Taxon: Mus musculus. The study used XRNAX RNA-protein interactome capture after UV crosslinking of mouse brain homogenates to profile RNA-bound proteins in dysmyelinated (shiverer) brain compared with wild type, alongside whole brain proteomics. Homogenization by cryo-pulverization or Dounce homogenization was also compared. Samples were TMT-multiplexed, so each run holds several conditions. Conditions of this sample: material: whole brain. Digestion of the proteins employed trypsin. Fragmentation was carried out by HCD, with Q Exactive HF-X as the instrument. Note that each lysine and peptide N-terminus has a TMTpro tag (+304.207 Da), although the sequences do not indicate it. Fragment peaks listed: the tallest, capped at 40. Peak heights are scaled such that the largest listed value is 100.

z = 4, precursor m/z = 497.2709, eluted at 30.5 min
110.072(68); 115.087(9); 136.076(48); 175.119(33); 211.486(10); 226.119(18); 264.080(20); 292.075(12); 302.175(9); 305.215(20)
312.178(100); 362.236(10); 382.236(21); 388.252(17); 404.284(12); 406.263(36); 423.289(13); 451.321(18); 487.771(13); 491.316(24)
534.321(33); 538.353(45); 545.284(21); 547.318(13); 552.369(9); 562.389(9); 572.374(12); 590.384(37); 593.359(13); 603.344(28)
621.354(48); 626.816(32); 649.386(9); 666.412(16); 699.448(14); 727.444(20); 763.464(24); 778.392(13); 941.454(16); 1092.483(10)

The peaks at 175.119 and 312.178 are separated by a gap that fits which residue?
The two peaks differ by 137.059; this matches histidine (H), residue mass 137.059.

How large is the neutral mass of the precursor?
It comes to 1985.054 Da, via (m/z − 1.00728) × 4.

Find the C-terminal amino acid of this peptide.
The residue is arginine (R).

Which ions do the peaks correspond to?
[(175.119, "y1 +R"), (312.178, "y2 +H"), (487.771, "y5++ +DKN[+0.9840]"), (545.284, "y6++ +D"), (626.816, "y7++ +Y"), (406.263, "b1 +T"), (534.321, "b2 +Q"), (621.354, "b3 +S"), (603.344, "b3-H2O"), (593.359, "a3"), (778.392, "int(DDKN[+0.9840])"), (110.072, "immonium H"), (136.076, "immonium Y"), (305.215, "cleaved tag")]

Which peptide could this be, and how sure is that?
1. TQSIYDDKN[+0.9840]HR, probability 98%